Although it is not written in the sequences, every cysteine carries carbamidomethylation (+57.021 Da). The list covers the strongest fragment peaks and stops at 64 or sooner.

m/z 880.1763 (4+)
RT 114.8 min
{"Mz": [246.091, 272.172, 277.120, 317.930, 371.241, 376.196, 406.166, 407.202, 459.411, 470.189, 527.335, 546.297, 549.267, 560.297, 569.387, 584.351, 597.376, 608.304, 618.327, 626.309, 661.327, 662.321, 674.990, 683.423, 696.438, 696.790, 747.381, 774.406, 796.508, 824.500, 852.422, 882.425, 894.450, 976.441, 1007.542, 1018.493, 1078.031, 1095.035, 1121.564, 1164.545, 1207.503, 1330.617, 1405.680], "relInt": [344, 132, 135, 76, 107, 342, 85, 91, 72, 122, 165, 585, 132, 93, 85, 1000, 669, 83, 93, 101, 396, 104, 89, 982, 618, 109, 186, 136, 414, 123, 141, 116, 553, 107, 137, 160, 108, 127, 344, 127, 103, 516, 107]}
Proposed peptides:
1. GQFGHVWIEFEPNEEGAGFEFENAIVGGVVPR - probable
Mods: none; Molecular formula: C162H229N41O48; Error: +0.6 ppm; Bonds covered: 8 of 31; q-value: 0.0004; Source protein: Elongation factor G (fusA, P80868); Organism: Bacillus subtilis
Annotation: 584.35 -> y6; 683.42 -> y7; 1330.62 -> b11; 796.51 -> y8; 527.34 -> y5; 272.17 -> y2; 470.19 -> internal-EPNE; 371.24 -> y3; 626.31 -> b6; 406.17 -> internal-EFE; 608.30 -> b6-H2O

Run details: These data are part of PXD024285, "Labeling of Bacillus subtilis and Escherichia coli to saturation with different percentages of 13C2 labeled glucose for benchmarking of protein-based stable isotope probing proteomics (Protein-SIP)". The study's record names Escherichia coli and Bacillus subtilis subsp. subtilis 6051-HGW. Recorded for this sample: strain: ATCC 6051; material: cells; medium: Bacillus minimal medium with glucose; treatment: glucose-2-13C labeling; dose: 0% 13C2 glucose (natural abundance). Proteins were subjected to digestion with trypsin. The instrument in this experiment was Q Exactive Plus; ions were fragmented by HCD.